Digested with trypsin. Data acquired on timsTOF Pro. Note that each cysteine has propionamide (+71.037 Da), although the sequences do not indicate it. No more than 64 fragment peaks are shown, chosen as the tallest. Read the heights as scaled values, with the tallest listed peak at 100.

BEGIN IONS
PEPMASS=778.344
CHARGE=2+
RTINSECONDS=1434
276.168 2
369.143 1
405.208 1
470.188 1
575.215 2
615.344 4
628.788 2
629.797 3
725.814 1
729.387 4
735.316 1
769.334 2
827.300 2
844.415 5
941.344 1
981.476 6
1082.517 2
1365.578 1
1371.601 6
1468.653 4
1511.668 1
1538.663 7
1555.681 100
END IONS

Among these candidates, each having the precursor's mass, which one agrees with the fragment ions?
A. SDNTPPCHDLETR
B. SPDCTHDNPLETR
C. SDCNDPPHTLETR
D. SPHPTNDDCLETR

SPDCTHDNPLETR, labeled B. Matched b and y ion counts: 3 for A, 13 for B, 3 for C and 4 for D.

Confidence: almost certain
Peak assignments: 1555.681 [p], 1371.601 [y11], 981.476 [y8], 844.415 [y7], 615.344 [y5], 729.387 [y6], 1468.653 [y12], 827.300 [b7], 769.334 [p-18(2+)], 1082.517 [y9], 276.168 [y2], 575.215 [b5], 628.788 [y10(2+)], 725.814 [y12-18(2+)], 405.208 [y3], 941.344 [b8]